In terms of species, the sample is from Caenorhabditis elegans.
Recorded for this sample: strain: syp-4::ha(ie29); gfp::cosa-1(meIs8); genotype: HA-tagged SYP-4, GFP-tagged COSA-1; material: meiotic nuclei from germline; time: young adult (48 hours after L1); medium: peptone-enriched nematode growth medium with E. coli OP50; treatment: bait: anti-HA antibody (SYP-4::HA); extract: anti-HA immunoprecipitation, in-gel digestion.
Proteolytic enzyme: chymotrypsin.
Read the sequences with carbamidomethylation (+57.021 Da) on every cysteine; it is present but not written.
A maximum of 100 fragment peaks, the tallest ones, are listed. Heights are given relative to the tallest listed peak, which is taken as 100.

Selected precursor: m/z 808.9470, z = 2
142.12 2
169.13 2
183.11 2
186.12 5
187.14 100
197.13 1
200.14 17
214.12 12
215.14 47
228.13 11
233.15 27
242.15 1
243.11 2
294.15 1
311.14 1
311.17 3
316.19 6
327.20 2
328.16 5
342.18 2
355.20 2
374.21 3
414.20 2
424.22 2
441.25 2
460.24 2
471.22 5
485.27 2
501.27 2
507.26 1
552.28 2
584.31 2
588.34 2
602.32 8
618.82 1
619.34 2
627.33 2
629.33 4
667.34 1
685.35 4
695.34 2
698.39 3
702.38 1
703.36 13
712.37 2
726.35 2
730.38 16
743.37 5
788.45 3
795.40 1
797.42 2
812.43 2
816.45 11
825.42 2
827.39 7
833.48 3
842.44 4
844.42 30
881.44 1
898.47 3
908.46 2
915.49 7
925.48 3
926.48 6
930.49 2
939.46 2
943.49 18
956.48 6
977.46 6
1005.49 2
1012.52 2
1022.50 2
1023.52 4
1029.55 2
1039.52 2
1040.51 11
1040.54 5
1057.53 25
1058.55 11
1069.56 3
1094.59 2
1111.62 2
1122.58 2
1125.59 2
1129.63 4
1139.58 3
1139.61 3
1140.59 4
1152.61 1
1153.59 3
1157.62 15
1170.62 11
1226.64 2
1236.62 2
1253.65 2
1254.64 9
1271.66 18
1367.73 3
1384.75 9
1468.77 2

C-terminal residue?
That is leucine or isoleucine (L/I).

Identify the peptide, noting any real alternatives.
TITGSKDLQNVNITL
Reliability: secure, 99%

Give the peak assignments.
186.12  int NV-CO
187.14  a2
197.13  b2-H2O
200.14  int NI-CO
214.12  int NV
215.14  b2
228.13  int NI
233.15  y2
242.15  int LQ
243.11  int QN
316.19  b3
327.20  int VNI
328.16  int NVN
342.18  int QNV
355.20  b4-H2O
374.21  int TGSK
441.25  int NVNI
460.24  b5
471.22  int DLQN
485.27  int KDLQ
588.34  b6
627.33  b12-H2O++
685.35  b7-H2O
703.36  b7
788.45  a8
816.45  b8
1040.54  b10-H2O
1058.55  b10
1129.63  a11
1139.61  b11-H2O
1140.59  b11-NH3
1157.62  b11
1253.65  b12-H2O
1254.64  b12-NH3
1271.66  b12
1367.73  b13-NH3
1384.75  b13
1468.77  b14-NH3

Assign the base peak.
It is a2 at m/z 187.14: the first 2 residues (TI), charge 1+, minus CO.

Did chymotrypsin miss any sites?
1 altogether: after L8.

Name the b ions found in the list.
b2, b3, b5, b6, b7, b8, b10, b11, b12 and b13.

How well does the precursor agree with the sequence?
The calculated m/z is 808.9463, so the error is +0.8 ppm.